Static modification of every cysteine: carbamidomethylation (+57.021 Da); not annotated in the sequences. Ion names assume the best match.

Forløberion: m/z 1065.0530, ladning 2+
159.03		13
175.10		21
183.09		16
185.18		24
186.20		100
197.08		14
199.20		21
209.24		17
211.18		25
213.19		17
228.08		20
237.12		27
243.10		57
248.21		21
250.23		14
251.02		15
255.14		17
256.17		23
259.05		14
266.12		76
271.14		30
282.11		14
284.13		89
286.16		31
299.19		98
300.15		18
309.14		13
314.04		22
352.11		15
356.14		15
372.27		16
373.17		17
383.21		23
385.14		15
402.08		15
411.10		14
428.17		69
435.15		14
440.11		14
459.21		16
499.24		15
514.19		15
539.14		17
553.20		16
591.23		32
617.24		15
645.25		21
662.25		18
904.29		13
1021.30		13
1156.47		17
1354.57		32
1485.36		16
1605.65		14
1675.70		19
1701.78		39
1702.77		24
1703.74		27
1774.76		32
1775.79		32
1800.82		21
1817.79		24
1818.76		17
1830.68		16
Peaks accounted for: 284.13 = y2 +HK; 383.21 = y3 +V; 1354.57 = y12; 1701.78 = y15 +YAI; 186.20 = b2 +(carb)-AA; 299.19 = b3 +I; 428.17 = b4 +E; 591.23 = b5 +Y; 662.25 = b6 +A; 266.12 = y2-H2O; 282.11 = b3-NH3; 411.10 = b4-NH3; 645.25 = b6-NH3; 271.14 = a3; 1702.77 = y15 iso1
Possible identities:
#1 (carb)-AAIEYAIANDRDSVTLVHK (40%)
#2 anything else (60%)

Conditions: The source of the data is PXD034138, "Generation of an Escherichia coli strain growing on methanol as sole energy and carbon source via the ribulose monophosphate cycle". Taxonomy: Escherichia coli. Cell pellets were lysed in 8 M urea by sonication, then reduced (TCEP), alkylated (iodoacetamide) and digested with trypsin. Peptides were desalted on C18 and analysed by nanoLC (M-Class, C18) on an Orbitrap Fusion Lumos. Sample details: material: cells. Protein cleavage by trypsin. Mass spectrometer used: Orbitrap Fusion Lumos. Fragment masses are of low resolution, good to about 0.5 m/z.